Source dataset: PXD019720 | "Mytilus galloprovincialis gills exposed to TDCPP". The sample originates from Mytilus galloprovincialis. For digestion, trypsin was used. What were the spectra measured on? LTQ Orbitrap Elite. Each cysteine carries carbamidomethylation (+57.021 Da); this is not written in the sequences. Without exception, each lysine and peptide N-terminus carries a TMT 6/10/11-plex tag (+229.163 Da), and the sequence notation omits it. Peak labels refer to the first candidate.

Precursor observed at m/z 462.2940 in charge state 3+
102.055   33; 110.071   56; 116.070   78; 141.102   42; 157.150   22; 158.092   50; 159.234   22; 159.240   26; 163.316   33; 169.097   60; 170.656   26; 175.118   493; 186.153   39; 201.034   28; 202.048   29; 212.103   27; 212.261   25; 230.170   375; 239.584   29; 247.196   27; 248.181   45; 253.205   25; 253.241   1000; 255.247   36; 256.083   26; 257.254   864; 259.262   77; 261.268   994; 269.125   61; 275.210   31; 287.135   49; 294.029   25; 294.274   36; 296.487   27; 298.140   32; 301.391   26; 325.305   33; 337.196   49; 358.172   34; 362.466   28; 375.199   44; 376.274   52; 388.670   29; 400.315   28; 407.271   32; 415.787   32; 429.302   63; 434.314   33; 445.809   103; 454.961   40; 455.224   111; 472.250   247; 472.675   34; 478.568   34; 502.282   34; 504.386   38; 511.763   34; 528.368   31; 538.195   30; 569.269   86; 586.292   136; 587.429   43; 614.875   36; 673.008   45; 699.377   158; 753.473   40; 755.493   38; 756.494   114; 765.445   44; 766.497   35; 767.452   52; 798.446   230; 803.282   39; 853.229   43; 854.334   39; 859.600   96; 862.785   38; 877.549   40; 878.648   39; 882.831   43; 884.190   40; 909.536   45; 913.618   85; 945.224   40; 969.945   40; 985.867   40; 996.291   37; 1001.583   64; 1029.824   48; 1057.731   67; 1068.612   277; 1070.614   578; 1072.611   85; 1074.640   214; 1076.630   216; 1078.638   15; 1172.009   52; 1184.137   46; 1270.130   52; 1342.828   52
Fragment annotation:
175.118 → y1 +R
375.199 → y3 +AE
472.250 → y4 +P
586.292 → y5 +N
699.377 → y6 +L
798.446 → y7 +V
587.429 → b1 +K
913.618 → b4 +VLN
158.092 → y1-NH3
287.135 → y2-NH3
358.172 → y3-NH3
455.224 → y4-NH3
569.269 → y5-NH3
102.055 → imm E
230.170 → intact tag
Suggested sequence: KVLNPAER (99%)
Modified residues: only the fixed ones | Calculated monoisotopic mass: 1383.8604 Da | Mass error: -0.2 ppm | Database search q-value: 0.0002 | Protein match: Catalase (MGAL_10B010952, A0A8B6BJ32) | Location: 445-452 | Taxon: Mytilus galloprovincialis | Order taken from the database: A6-E7